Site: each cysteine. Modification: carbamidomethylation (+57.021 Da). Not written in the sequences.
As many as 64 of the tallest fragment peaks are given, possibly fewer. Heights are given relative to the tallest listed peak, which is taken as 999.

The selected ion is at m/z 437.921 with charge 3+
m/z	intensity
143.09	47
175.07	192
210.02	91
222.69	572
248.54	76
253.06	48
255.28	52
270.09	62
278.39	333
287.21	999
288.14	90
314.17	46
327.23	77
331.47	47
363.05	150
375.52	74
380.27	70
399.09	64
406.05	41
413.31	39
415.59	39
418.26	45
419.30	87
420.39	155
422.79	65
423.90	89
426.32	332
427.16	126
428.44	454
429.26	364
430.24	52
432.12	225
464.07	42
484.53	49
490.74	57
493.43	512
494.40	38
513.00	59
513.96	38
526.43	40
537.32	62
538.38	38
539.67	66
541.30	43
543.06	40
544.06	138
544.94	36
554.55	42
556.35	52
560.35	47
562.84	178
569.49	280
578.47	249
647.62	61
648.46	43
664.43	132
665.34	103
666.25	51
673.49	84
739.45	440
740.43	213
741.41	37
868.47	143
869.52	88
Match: GLRPLSDELRR
ID confidence: 0.99
Bonds covered: 6 of 10; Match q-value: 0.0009; Neutral mass: 1310.741 Da; Order not shown by the fragments: L2-R3, P4-L5, S6-D7, L9-R10
Assigned peaks:
  143.09 a2+
  175.07 y1+
  222.69 y3++
  287.21 y4++
  314.17 y2-NH3+
  327.23 b3+
  419.30 y10+++
  426.32 y3-H2O+
  427.16 y3-H2O+ M+1
  432.12 precursor-H2O+++
  493.43 y8++
  537.32 b5+
  556.35 y4-NH3+
  569.49 b10++
  739.45 b7+
  740.43 b7+ M+1
  868.47 b8+
  869.52 b8+ M+1

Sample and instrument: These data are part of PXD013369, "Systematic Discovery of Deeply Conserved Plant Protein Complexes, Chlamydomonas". Sample species: Chlamydomonas reinhardtii. Recorded for this sample: run type: fraction series; strain: UTEX 2337 (cell wall-less); material: whole cells; extract: nuclear extract (CelLytic PN kit); method: size exclusion fractionation (BioSep-SEC-s4000), Orbitrap Fusion; fraction: 27. The proteins underwent trypsin digestion. The fragment scans are low resolution (about ±0.5 m/z).